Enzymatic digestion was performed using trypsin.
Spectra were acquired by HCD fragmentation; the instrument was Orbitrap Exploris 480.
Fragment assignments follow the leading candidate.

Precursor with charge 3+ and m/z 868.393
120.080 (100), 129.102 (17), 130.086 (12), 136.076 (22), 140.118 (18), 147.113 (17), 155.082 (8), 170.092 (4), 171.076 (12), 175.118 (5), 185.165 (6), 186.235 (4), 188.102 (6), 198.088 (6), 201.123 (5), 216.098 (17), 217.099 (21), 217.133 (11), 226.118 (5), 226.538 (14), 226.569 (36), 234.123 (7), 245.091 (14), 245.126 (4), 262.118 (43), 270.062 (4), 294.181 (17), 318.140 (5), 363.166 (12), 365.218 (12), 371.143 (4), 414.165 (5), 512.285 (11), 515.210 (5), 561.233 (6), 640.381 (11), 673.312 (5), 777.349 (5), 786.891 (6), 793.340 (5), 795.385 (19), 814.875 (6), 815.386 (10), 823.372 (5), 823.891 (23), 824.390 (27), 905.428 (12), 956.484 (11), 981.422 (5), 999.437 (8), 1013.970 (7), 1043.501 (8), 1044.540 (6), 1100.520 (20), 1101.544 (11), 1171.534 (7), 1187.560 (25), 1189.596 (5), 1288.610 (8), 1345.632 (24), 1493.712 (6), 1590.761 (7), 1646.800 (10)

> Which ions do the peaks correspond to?
imm. F 120.080, y1-H2O 129.102, y1-NH3 130.086, imm. Y 136.076, y1 147.113, internal-GP 155.082, internal-NT-CO 188.102, internal-NT-H2O 198.088, internal-NT 216.098, internal-PF-CO 217.133, a2 234.123, b2-NH3 245.091, internal-PF 245.126, b2 262.118, y2 294.181, b3 363.166, y3 365.218, y4 512.285, b5-NH3 561.233, y5 640.381, y13++ 673.312, y15++ 795.385, y16-H2O++ 814.875, y16-NH3++ 815.386, y16++ 823.891, y16++ M+1 824.390, y17++ 905.428, y8 956.484, y9 1043.501, y10 1100.520, y22++ 1171.534, y11 1187.560, y12 1288.610, y13 1345.632, y16 1646.800

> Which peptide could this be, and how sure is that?
FNTNTSEYGPFGTSGSSNDKFAFK, 99%

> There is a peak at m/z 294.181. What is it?
m/z 294.181 represents y2, namely the last 2 residues (FK), charge 1+.

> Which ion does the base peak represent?
You are looking at imm. F at m/z 120.080, which corresponds to the immonium ion of phenylalanine.